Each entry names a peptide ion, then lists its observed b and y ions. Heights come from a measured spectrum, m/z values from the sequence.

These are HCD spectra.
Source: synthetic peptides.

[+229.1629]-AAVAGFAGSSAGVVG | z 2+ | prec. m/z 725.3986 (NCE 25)
175.108 307 y2
274.176 192 y3
471.313 192 b3
599.371 269 b5
746.440 807 b6
817.477 999 b7
874.498 461 b8
961.530 500 b9
1048.562 192 b10
1119.600 154 b11
1176.621 615 b12
1275.689 269 b13

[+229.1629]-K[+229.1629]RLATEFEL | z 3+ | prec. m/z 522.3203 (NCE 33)
132.102 338 y1
261.145 14 y2
372.268 14 b2²⁺
514.853 42 b5²⁺
579.374 929 b6²⁺
652.908 675 b7²⁺
717.429 999 b8²⁺

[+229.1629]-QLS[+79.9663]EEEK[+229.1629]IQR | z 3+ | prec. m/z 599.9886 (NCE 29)
175.119 659 y1
303.178 100 y2
358.229 250 b1
387.263 500 y4²⁺
416.262 40 y3
451.785 559 y5²⁺
471.313 110 b2
516.306 599 y6²⁺
580.827 999 y7²⁺
664.326 40 y8²⁺
691.852 100 b7²⁺
748.394 150 b8²⁺
812.423 170 b9²⁺

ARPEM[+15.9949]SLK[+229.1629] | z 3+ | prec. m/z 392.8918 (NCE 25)
228.146 100 b2
245.184 30 y2²⁺
301.142 140 b5²⁺
344.658 100 b6²⁺
376.276 999 y1
401.200 20 b7²⁺
454.241 170 b4
475.265 40 y6²⁺
489.360 150 y2
576.392 210 y3
601.276 80 b5
688.308 230 b6

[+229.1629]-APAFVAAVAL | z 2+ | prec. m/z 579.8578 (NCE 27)
132.102 50 y1
203.139 250 y2
302.207 50 y3
616.366 300 b4
715.434 300 b5
786.471 300 b6
857.508 999 b7
858.508 300 y9
956.577 150 b8

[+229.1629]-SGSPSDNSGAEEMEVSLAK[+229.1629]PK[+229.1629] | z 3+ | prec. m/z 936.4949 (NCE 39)
317.202 90 b1
374.224 90 b2
376.276 130 y1
415.797 50 y3²⁺
451.315 80 y4²⁺
461.256 370 b3
473.328 999 y2
507.857 60 y5²⁺
551.373 90 y6²⁺
600.908 70 y7²⁺
645.341 70 b5
665.429 20 y8²⁺
730.949 30 y9²⁺
760.367 270 b6
795.470 20 y10²⁺
830.586 90 y3
859.992 10 y11²⁺
874.410 90 b7
901.624 120 y4
961.442 60 b8
1014.708 60 y5
1018.464 70 b9
1024.559 10 y15²⁺
1089.501 70 b10
1101.740 120 y6
1168.078 30 b19²⁺
1200.808 40 y7
1218.544 60 b11
1329.851 20 y8
1347.586 70 b12
1460.891 10 y9
1478.627 20 b13
1607.669 20 b14

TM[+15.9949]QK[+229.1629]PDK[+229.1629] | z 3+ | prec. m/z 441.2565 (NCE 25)
249.090 180 b2
294.681 120 y3²⁺
367.707 639 b4²⁺
376.276 110 y1
377.149 60 b3
473.310 270 y4²⁺
491.303 40 y2
537.340 470 y5²⁺
588.355 999 y3
610.857 10 y6²⁺
734.407 30 b4

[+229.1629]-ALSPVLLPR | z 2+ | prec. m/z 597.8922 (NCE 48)
175.119 390 y1
272.172 529 y2
301.207 609 b1
385.256 100 y3
414.291 400 b2
498.340 70 y4
501.323 999 b3
597.408 40 y5
598.376 110 b4
694.461 170 y6
697.445 989 b5
781.493 120 y7
810.529 290 b6
894.577 90 y8

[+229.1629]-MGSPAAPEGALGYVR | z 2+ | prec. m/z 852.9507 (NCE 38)
175.119 899 y1
274.187 100 y2
361.211 789 b1
418.232 679 b2
437.251 60 y3
481.259 30 y9²⁺
494.272 150 y4
505.264 999 b3
602.317 20 b4
607.356 80 y5
673.354 529 b5
678.393 40 y6
735.415 529 y7
744.391 839 b6
841.444 10 b7
864.457 40 y8
961.510 440 y9
970.487 90 b8
1027.508 60 b9
1032.547 150 y10
1098.545 110 b10
1103.584 80 y11
1200.637 490 y12
1211.629 40 b11
1268.651 60 b12
1287.669 70 y13
1344.691 230 y14
1431.714 20 b13
1530.782 40 b14